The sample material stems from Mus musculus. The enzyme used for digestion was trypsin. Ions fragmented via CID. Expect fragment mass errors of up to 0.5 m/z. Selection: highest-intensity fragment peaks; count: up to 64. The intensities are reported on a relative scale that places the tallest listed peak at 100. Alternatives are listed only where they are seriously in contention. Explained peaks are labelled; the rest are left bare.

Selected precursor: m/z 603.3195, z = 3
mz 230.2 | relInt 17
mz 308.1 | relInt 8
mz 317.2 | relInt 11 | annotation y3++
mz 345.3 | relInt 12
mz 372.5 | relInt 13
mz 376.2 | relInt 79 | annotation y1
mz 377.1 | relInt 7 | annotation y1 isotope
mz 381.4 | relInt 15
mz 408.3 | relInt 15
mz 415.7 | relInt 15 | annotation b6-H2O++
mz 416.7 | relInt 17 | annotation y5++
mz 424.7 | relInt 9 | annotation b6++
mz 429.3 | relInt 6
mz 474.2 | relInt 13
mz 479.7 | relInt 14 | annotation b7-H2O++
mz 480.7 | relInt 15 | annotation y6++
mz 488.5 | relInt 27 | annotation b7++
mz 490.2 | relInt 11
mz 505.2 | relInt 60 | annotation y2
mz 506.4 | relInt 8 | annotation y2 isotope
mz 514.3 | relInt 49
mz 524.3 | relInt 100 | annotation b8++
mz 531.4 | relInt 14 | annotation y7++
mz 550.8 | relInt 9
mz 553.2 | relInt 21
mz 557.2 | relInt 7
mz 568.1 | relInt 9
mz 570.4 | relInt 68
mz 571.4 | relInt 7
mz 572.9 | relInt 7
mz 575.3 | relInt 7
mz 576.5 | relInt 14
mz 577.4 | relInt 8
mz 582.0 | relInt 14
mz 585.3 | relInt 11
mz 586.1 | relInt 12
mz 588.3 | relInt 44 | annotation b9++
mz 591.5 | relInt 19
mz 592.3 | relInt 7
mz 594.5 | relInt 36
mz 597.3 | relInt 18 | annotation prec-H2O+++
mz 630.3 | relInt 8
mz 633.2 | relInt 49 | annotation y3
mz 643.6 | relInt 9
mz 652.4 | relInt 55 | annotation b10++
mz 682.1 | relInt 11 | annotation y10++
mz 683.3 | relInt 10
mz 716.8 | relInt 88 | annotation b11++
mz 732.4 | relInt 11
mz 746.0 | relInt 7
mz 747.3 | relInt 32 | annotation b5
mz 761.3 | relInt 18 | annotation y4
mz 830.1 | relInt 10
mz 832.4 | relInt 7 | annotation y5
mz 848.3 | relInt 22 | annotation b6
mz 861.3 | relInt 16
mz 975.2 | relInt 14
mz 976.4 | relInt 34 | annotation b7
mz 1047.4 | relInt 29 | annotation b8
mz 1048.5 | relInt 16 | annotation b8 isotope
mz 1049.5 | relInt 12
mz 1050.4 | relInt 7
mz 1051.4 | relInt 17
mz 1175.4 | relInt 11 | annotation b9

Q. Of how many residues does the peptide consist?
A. Its length is 12 residues.

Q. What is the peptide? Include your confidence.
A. (+229.16)-TDSDVTQAQQEK(+229.16)
Chance of being right: 99%
Next best: n/a